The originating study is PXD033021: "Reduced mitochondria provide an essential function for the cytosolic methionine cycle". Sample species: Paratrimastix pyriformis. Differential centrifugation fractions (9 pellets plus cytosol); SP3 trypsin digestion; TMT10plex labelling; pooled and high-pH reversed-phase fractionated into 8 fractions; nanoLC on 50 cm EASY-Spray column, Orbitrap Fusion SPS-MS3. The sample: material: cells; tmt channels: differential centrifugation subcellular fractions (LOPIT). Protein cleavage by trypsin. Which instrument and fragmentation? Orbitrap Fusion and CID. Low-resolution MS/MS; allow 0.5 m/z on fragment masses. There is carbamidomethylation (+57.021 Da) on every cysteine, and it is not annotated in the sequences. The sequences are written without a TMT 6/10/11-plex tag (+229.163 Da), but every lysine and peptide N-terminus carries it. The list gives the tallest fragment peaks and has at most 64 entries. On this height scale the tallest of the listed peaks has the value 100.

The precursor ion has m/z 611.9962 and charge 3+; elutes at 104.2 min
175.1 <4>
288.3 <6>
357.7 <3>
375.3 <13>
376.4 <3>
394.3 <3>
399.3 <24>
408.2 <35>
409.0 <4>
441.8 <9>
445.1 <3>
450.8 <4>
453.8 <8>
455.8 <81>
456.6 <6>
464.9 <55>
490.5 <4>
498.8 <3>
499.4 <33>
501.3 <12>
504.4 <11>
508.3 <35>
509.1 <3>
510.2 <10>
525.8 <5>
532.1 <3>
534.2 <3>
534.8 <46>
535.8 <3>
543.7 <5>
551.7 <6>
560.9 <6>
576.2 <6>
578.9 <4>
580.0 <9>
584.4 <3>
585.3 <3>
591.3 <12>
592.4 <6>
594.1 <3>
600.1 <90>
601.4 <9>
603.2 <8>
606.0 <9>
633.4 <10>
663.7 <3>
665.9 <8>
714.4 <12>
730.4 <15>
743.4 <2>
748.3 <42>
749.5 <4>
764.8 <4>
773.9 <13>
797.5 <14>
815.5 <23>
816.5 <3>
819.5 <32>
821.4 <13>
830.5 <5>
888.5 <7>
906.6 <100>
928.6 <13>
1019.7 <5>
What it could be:
#1 GTLVNTLSADEESLR, probability 0.99
Mods: only the fixed ones
Monoisotopic mass: 1832.9683 Da
Explained intensity: 73%
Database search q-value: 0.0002
Organism: Paratrimastix pyriformis
Observed mass: 1832.967 Da
Peak identities:
| m/z | ion |
|---|---|
| 906.6 | y8 |
| 455.8 | b7-18(2+) |
| 464.9 | b7(2+) |
| 534.8 | b9-18(2+) |
| 748.3 | y6 |
| 408.2 | b6(2+) |
| 508.3 | b8(2+) |
| 499.4 | b8-18(2+) |
| 819.5 | y7 |
| 815.5 | b6 |
| 730.4 | b12(2+) or y6-18 |
| 797.5 | b6-18 |
| 773.9 | b13(2+) |
| 821.4 | b14-18(2+) |
| 375.3 | y3 |
| 928.6 | b7 |
| 714.4 | b5 |
| 501.3 | b3 |
| 504.4 | y4 |
| 633.4 | y5 |
| 510.2 | y9(2+) |
| 601.4 | b10(2+) |
| 606.0 | precursor-18(3+) |
| 453.8 | y8(2+) |
| 665.9 | b11(2+) |
| 288.3 | y2 |
| 560.9 | y10(2+) |
| 830.5 | b14(2+) |
| 1019.7 | y9 |
| 749.5 | y6 13C |
| 175.1 | y1 |
| 816.5 | b6 13C |
| 376.4 | y3 13C |